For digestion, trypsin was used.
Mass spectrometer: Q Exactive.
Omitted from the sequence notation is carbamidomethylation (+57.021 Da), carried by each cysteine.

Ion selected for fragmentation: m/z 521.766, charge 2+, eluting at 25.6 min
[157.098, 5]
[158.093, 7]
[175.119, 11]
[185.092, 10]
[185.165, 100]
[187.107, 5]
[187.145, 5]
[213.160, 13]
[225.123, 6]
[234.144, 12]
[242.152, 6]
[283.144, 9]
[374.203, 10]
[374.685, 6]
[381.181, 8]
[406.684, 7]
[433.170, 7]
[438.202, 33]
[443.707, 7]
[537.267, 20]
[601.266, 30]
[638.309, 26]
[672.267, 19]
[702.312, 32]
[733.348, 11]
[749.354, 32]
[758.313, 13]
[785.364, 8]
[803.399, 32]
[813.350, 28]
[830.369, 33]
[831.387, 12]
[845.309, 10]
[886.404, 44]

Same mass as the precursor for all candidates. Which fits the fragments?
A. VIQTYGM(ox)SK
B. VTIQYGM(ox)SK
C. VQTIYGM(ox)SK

It's A: VIQTYGM(ox)SK.

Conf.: 99%
Peak assignments:
185.165 a2
830.369 y7
438.202 y4
702.312 y6
601.266 y5
813.350 y7-NH3
537.267 y5-CH4SO
213.160 b2
234.144 y2
374.203 y4-CH4SO
381.181 y3
406.684 y7-H2O++
242.152 internal IQ